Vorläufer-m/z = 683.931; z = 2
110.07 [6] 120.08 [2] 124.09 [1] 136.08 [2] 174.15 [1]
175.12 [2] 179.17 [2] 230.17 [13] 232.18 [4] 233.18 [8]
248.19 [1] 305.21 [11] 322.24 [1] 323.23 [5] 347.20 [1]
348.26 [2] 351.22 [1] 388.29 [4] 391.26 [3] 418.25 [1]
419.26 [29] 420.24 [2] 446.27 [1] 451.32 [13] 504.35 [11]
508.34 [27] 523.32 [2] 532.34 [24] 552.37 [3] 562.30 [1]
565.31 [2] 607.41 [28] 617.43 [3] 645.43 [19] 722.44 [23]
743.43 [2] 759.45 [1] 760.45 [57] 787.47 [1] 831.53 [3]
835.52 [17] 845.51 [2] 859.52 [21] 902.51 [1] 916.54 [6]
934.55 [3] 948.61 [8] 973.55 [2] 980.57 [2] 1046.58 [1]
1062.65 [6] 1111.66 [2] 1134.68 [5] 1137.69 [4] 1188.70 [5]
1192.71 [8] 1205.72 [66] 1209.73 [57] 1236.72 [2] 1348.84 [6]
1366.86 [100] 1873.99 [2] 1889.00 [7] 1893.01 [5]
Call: (tmtpro)-NIIDVGK(tmtpro) (prob. 99%)
Modified residues: a TMTpro tag on the N-terminus and a TMTpro tag on K7 | Elemental formula: C49[13C]14H109N11[15N]4O17 | Calculated mass: 1365.8477 Da | Explained intensity: 61% | Protein's organism: Rattus norvegicus | Neutral mass: 1365.847 Da | Order not shown by the fragments: none
Interpreted peaks:
mz,ion
305.21,cleaved tag
391.26,a1
419.26,b1
451.32,y1
504.35,a2
508.34,y2
532.34,b2
607.41,y3
617.43,a3
645.43,b3
722.44,y4
743.43,b4-NH3
760.45,b4
831.53,a5
835.52,y5
859.52,b5
916.54,b6
948.61,y6
1366.86,precursor

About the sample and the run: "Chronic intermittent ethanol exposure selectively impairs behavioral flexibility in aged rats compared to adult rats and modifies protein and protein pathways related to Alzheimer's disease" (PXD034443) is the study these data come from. This one is from Rattus norvegicus. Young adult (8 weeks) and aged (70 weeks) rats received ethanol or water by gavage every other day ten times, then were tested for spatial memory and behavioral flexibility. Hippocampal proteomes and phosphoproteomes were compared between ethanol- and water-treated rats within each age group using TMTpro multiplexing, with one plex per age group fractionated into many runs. Recorded for this sample: material: hippocampus; time: aged (70 weeks old at start); tmt mix: ethanol gavage and water gavage rats; fraction: 9. The peptides result from digestion with trypsin. The measurements were made on Q Exactive HF.